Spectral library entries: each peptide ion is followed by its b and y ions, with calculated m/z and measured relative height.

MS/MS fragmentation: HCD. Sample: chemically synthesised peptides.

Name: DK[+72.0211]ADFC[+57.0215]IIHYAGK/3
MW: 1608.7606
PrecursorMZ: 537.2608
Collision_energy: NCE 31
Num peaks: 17
138.089 2 y_3(2+)
147.113 100 y_1
204.134 41 y_2
275.171 41 y_3
288.150 32 y_5(2+)
316.150 64 b_2
325.145 1 b_5(2+)
344.692 8 y_6(2+)
387.187 40 b_3
438.235 69 y_4
481.250 2 y_8(2+)
502.214 9 b_4
575.294 43 y_5
688.378 38 y_6
747.874 2 y_12(2+)
801.462 32 y_7
1035.482 2 b_8

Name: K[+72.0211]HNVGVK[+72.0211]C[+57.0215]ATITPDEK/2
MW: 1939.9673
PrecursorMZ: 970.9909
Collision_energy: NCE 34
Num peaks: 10
147.113 13 y_1
276.155 22 y_2
338.182 89 b_2
452.225 38 b_3
488.235 100 y_4
517.745 15 y_9(2+)
551.294 16 b_4
589.283 37 y_5
617.803 37 y_10(2+)
707.383 18 b_6

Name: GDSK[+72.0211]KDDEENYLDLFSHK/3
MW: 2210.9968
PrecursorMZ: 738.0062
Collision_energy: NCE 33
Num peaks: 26
147.113 16 y_1
173.056 12 b_2
284.172 30 y_2
352.167 3 b_6(2+)
371.204 38 y_3
373.695 3 y_6(2+)
409.680 3 b_7(2+)
430.237 4 y_7(2+)
474.201 4 b_8(2+)
511.769 7 y_8(2+)
518.272 36 y_4
538.723 7 b_9(2+)
588.299 11 b_5
595.744 7 b_10(2+)
631.356 47 y_5
677.276 13 b_11(2+)
703.326 19 b_6
746.383 100 y_6
818.353 21 b_7
859.467 76 y_7
947.395 17 b_8
1022.531 20 y_8
1076.438 22 b_9
1136.573 18 y_9
1190.481 27 b_10
1353.544 5 b_11

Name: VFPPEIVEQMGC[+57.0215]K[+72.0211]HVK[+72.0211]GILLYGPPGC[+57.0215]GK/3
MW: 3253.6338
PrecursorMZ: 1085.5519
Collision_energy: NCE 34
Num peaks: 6
147.113 30 y_1
204.134 16 y_2
247.144 27 b_2
421.186 13 y_4
672.313 100 y_7
1061.545 46 y_10

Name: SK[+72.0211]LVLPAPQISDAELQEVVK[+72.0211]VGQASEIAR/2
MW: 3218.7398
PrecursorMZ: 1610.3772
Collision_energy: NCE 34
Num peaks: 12
175.119 19 y_1
246.156 15 y_2
288.155 62 b_2
401.239 100 b_3
500.308 47 b_4
613.392 15 b_5
646.352 18 y_6
831.432 53 y_8
930.500 26 y_9
1130.616 26 y_10
1220.140 15 y_22(2+)
1229.685 17 y_11

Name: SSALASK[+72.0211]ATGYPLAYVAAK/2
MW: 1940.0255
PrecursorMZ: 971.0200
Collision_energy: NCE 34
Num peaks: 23
147.113 15 y_1
175.071 4 b_2
218.150 14 y_2
246.108 57 b_3
289.187 38 y_3
359.193 43 b_4
388.255 38 y_4
430.230 29 b_5
517.262 9 b_6
551.319 38 y_5
622.356 26 y_6
717.378 4 b_7
735.440 4 y_7
788.415 4 b_8
832.493 100 y_8
995.556 15 y_9
1052.578 37 y_10
1109.547 4 b_11
1153.625 61 y_11
1224.662 56 y_12
1424.778 16 y_13
1511.810 27 y_14
1582.848 11 y_15

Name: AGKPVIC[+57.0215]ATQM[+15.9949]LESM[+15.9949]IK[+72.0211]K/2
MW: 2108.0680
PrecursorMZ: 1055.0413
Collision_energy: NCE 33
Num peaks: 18
147.113 16 y_1
257.161 34 b_3
347.229 100 y_2
354.214 26 b_4
453.282 62 b_5
460.313 25 y_3
566.366 65 b_6
607.348 8 y_4
694.380 32 y_5
751.871 5 b_14(2+)
823.423 18 y_6
881.930 6 b_16(2+)
936.507 18 y_7
1083.542 6 y_8
1211.601 8 y_9
1312.649 17 y_10
1383.686 16 y_11
1755.869 6 y_14

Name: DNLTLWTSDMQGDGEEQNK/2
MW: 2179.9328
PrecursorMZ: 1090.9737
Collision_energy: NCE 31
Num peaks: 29
147.113 10 y_1
230.077 100 b_2
261.156 22 y_2
343.161 53 b_3
389.214 26 y_3
444.209 67 b_4
502.718 1 y_9(2+)
518.257 30 y_4
568.238 4 y_10(2+)
647.299 9 y_5
669.267 2 y_12(2+)
704.321 55 y_6
743.372 25 b_6
812.831 5 y_14(2+)
819.348 10 y_7
844.420 13 b_7
876.369 58 y_8
931.452 2 b_8
976.439 2 y_17(2+)
1004.428 18 y_9
1046.479 2 b_9
1135.468 28 y_10
1177.519 1 b_10
1250.495 22 y_11
1337.527 53 y_12
1438.575 79 y_13
1477.626 1 b_13
1624.654 55 y_14
1737.738 9 y_15

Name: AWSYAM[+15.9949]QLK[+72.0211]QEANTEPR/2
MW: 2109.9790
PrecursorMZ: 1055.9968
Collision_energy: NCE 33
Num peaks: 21
175.119 22 y_1
258.124 30 b_2
272.172 95 y_2
345.156 18 b_3
401.214 16 y_3
502.262 17 y_4
508.219 5 b_4
579.256 6 b_5
616.305 27 y_5
687.342 39 y_6
816.385 42 y_7
854.350 5 b_7
883.923 3 y_14(2+)
944.443 71 y_8
967.434 4 b_8
1144.559 100 y_9
1257.643 58 y_10
1385.702 44 y_11
1532.737 15 y_12
1603.774 14 y_13
1853.870 4 y_15

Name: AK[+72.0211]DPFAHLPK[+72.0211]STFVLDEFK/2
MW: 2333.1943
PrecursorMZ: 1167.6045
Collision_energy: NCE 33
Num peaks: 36
147.113 15 y_1
272.160 14 b_2
294.181 36 y_2
387.187 31 b_3
423.224 14 y_3
538.251 23 y_4
625.332 9 b_10(2+)
631.309 9 b_5
651.335 27 y_5
691.864 2 y_11(2+)
702.346 21 b_6
719.372 3 b_12(2+)
748.406 3 y_12(2+)
750.403 11 y_6
792.906 2 b_13(2+)
816.935 4 y_13(2+)
839.405 53 b_7
842.441 2 b_14(2+)
897.472 9 y_7
952.489 57 b_8
974.514 22 y_16(2+)
998.519 9 y_8
1032.028 3 y_17(2+)
1085.551 14 y_9
1132.086 2 y_18(2+)
1249.658 8 b_10
1285.667 5 y_10
1336.690 2 b_11
1382.720 100 y_11
1437.737 4 b_12
1495.804 19 y_12
1584.806 4 b_13
1632.863 10 y_13
1683.874 7 b_14
1703.900 3 y_14
1911.985 4 b_16

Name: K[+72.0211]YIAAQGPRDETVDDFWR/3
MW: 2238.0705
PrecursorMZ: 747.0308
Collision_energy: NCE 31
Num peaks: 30
175.119 19 y_1
310.176 1 b_5(2+)
312.150 4 y_4(2+)
361.198 1 y_2
364.187 35 b_2
451.243 4 b_8(2+)
469.722 1 y_7(2+)
477.271 16 b_3
508.267 23 y_3
534.243 2 y_8(2+)
548.308 2 b_4
586.807 1 b_10(2+)
619.345 2 b_5
623.294 11 y_4
718.334 1 y_11(2+)
738.321 5 y_5
751.386 1 b_13(2+)
804.425 8 b_7
810.874 6 y_13(2+)
837.389 8 y_6
846.392 17 y_14(2+)
866.413 5 b_15(2+)
881.911 55 y_15(2+)
938.437 100 y_7
938.453 100 y_16(2+)
939.947 12 b_16(2+)
1019.984 30 y_17(2+)
1057.579 4 b_9
1067.479 4 y_8
1182.506 2 y_9

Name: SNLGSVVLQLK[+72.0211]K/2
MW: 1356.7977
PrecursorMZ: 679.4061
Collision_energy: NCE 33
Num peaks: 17
147.113 19 y_1
202.082 100 b_2
315.166 11 b_3
347.229 38 y_2
372.188 4 b_4
400.766 1 y_6(2+)
459.220 2 b_5
460.313 25 y_3
558.288 3 b_6
588.372 19 y_4
657.357 2 b_7
701.456 36 y_5
800.524 40 y_6
899.592 22 y_7
986.624 20 y_8
1043.646 60 y_9
1156.730 15 y_10

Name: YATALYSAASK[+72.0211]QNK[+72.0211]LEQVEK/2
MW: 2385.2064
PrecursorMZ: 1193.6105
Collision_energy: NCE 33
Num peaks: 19
147.113 50 y_1
235.108 63 b_2
276.155 56 y_2
336.155 100 b_3
375.224 29 y_3
407.193 71 b_4
503.282 58 y_4
520.277 32 b_5
632.325 77 y_5
745.409 55 y_6
945.525 41 y_7
1059.568 62 y_8
1187.627 64 y_9
1387.743 52 y_10
1474.775 81 y_11
1545.812 72 y_12
1616.849 54 y_13
1703.881 58 y_14
1866.944 43 y_15